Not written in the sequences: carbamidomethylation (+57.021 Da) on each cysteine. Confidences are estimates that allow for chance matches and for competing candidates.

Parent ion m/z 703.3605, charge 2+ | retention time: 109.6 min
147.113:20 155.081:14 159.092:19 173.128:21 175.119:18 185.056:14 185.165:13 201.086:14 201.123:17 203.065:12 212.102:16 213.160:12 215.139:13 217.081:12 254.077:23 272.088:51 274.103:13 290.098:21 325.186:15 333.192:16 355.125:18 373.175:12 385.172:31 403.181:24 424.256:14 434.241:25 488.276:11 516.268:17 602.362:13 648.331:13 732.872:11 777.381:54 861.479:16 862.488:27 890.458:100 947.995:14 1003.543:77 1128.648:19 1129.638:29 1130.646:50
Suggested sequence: DSSLLLEDVTWK
Match confidence: near certain, 99%
Modifications: none
Molecular formula: C63H100N14O22
Calculated mass: 1404.7137 Da
Mass error: -5.1 ppm
Bond coverage: 9 of 11
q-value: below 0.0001
Source protein: Pyruvate dehydrogenase phosphatase regulatory subunit, mitochondrial (Pdpr, G3I367)
Location: 608-619
Organism: Cricetulus griseus
Precursor neutral mass: 1404.706 Da
Labelled peaks: 147.113 (y1) | 159.092 (imm. W) | 173.128 (internal-SL-CO) | 185.056 (b2-H2O) | 201.123 (internal-SL) | 203.065 (b2) | 272.088 (b3-H2O) | 290.098 (b3) | 333.192 (y2) | 385.172 (b4-H2O) | 403.181 (b4) | 434.241 (y3) | 516.268 (b5) | 648.331 (y5) | 777.381 (y6) | 890.458 (y7) | 1003.543 (y8)

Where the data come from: Species: Cricetulus griseus. Conditions of this sample: strain: CHO-K1 (monoclonal antibody producing); material: cells; medium: SFM-II; treatment: temperature shift to 31 °C. Proteolytic enzyme: trypsin. Peptides were fragmented with HCD and the spectra were recorded on Orbitrap Eclipse.